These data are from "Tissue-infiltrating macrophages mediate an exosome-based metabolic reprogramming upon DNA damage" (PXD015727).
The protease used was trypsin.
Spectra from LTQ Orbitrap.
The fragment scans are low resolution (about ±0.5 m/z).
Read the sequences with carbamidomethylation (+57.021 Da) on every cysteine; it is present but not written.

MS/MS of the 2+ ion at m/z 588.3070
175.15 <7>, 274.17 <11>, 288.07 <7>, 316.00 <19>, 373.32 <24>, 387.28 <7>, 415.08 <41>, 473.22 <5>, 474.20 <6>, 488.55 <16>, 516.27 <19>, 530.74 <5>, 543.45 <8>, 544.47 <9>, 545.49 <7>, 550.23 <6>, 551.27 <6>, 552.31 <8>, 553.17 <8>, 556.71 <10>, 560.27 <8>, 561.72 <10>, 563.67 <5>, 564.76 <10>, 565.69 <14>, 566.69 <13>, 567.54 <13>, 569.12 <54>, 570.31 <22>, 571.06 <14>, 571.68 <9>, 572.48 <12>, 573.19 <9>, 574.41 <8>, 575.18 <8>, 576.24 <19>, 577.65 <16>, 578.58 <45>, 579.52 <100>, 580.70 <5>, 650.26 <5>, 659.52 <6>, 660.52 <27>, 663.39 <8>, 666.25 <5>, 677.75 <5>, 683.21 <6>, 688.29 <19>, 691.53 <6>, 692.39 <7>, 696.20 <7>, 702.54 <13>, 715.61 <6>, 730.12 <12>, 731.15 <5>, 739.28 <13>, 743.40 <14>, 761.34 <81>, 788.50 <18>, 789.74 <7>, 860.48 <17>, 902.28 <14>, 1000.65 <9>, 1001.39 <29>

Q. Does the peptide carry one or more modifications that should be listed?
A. Negative.

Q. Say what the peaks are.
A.
175.15	y1
288.07	a3
316.00	b3
387.28	a4
415.08	b4
474.20	y4
516.27	b5
579.52	precursor-H2O²⁺
660.52	y5
743.40	y6-H2O
761.34	y6
860.48	y7
1001.39	b9

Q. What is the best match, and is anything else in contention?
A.
- LDSVTWLEGR, fairly high, 95%

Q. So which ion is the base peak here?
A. The ion precursor-H2O²⁺ accounts for m/z 579.52: the whole peptide after loss of water.